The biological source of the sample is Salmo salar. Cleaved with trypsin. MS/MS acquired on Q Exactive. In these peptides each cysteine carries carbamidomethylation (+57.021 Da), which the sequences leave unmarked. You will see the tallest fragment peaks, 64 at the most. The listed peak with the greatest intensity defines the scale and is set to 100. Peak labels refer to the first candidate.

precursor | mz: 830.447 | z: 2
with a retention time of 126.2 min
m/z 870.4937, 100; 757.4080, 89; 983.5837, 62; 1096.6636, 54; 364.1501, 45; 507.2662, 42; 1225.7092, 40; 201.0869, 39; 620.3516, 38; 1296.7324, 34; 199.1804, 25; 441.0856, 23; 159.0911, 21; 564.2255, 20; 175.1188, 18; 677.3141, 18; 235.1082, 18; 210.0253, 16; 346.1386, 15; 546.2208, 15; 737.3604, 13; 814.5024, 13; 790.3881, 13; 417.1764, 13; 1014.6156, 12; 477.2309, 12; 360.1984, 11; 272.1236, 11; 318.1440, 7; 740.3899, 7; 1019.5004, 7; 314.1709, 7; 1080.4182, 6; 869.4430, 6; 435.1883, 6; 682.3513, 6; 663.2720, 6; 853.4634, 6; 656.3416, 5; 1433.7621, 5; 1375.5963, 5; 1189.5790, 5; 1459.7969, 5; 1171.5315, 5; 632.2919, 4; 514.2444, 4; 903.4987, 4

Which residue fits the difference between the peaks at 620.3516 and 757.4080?
The two peaks differ by 137.0564; this matches histidine (H), residue mass 137.0589.

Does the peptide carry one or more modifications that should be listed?
None to report.

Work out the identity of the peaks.
y1 +R 175.1188, y3 +QG 360.1984, y4 +F 507.2662, y5 +I 620.3516, y6 +H 757.4080, y7 +L 870.4937, y8 +I 983.5837, y9 +L 1096.6636, y10 +E 1225.7092, y11 +A 1296.7324, y12 +Y 1459.7969, b2 +EA 201.0869, b3 +Y 364.1501, b4 +A 435.1883, b5 +E 564.2255, b6 +L 677.3141, b7 +I 790.3881, y6-NH3 740.3899, y7-NH3 853.4634, b3-H2O 346.1386, b4-H2O 417.1764, b5-H2O 546.2208, AY internal 235.1082, AEL internal 314.1709, YAEL internal 477.2309

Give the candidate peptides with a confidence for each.
EAYAELILHIFQGR
Assignment confidence: 99%
Next best: none close